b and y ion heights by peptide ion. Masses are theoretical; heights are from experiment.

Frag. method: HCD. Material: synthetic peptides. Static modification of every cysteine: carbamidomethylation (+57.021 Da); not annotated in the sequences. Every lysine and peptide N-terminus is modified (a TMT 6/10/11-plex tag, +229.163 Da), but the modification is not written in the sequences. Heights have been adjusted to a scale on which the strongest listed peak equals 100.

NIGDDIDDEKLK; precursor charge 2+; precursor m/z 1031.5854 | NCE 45
(344.213, 100) "b1";(376.276, 41) "y1";(457.297, 14) "b2";(489.360, 16) "y2";(514.319, 6) "b3";
(629.346, 21) "b4";(744.373, 30) "b5";(846.618, 6) "y3";(857.457, 5) "b6";(972.484, 5) "b7";
(975.660, 7) "y4";(1087.510, 9) "b8"

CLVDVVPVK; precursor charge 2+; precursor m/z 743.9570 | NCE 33
(376.276, 35) "y1";(390.201, 28) "b1";(475.344, 2) "y2";(503.285, 22) "b2";(572.397, 100) "y3";
(602.353, 20) "b3";(671.465, 20) "y4";(717.380, 49) "b4";(770.534, 19) "y5";(816.449, 30) "b5";
(885.561, 11) "y6";(915.517, 32) "b6";(984.629, 7) "y7";(1097.713, 4) "y8";(1111.638, 3) "b8"

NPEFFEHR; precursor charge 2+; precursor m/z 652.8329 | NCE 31
(175.119, 61) "y1";(312.178, 100) "y2";(344.213, 85) "b1";(565.777, 10) "b7++";(570.308, 19) "b3";
(588.289, 4) "y4";(717.377, 13) "b4";(735.357, 20) "y5";(864.445, 21) "b5";(961.453, 88) "y7";
(993.488, 96) "b6";(1130.547, 27) "b7"

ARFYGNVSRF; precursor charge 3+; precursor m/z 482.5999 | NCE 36
(166.086, 26) "y1";(229.158, 32) "b2++";(301.207, 13) "b1";(302.692, 8) "b3++";(322.187, 7) "y2";
(384.224, 3) "b4++";(409.219, 37) "y3";(412.734, 9) "b5++";(469.756, 100) "b6++";(508.288, 19) "y4";
(519.290, 31) "b7++";(562.806, 33) "b8++";(573.296, 12) "y9++";(622.331, 28) "y5";(679.352, 79) "y6";
(824.462, 4) "b5";(842.416, 47) "y7";(938.505, 22) "b6";(989.484, 21) "y8"

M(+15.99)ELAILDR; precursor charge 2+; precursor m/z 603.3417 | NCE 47
(175.119, 100) "y1";(290.146, 6) "y2";(403.230, 6) "y3";(506.248, 4) "b2";(516.314, 4) "y4";
(587.351, 7) "y5";(619.332, 3) "b3";(690.369, 6) "b4";(700.435, 9) "y6";(829.478, 8) "y7"

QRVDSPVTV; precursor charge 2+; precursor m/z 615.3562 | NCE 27
(118.086, 2) "y1";(219.134, 52) "y2";(358.229, 3) "b1";(364.716, 100) "b4++";(408.232, 25) "b5++";
(415.255, 9) "y4";(456.759, 10) "b6++";(502.287, 27) "y5";(506.293, 69) "b7++";(556.817, 99) "b8++";
(613.398, 2) "b3";(728.425, 40) "b4";(815.457, 7) "b5";(872.484, 2) "y8";(1011.578, 26) "b7"

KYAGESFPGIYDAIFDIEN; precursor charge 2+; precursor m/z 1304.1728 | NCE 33
(133.061, 2) "y1";(262.103, 6) "y2";(375.187, 3) "y3";(490.214, 1) "y4";(587.428, 13) "b1";
(637.283, 4) "y5";(698.387, 40) "b9++";(750.491, 6) "b2";(754.929, 56) "b10++";(821.529, 8) "b3";
(836.461, 20) "b11++";(878.550, 3) "b4";(893.974, 100) "b12++";(929.493, 94) "b13++";(986.035, 30) "b14++";
(1007.593, 13) "b5";(1059.569, 6) "b15++";(1094.625, 16) "b6";(1117.083, 43) "b16++";(1173.625, 3) "b17++";
(1238.146, 4) "b18++";(1241.693, 43) "b7";(1366.652, 2) "y12";(1395.767, 4) "b9";(1508.851, 7) "b10";
(1671.915, 2) "b11";(1786.942, 3) "b12";(1857.979, 1) "b13";(1971.063, 1) "b14"

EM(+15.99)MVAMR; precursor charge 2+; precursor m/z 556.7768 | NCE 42
(175.119, 100) "y1";(306.159, 6) "y2";(359.213, 29) "b1";(377.197, 9) "y3";(476.265, 8) "y4";
(506.248, 14) "b2";(607.305, 16) "y5";(637.289, 15) "b3";(736.357, 9) "b4";(807.394, 7) "b5"

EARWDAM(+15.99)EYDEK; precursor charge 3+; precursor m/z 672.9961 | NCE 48
(293.679, 42) "b3++";(359.213, 54) "b1";(376.276, 61) "y1";(386.719, 5) "b4++";(444.232, 100) "b5++";
(479.751, 11) "b6++";(505.318, 64) "y2";(586.351, 8) "b3";(620.345, 22) "y3";(772.430, 3) "b4";
(783.409, 12) "y4";(887.457, 21) "b5";(912.451, 4) "y5"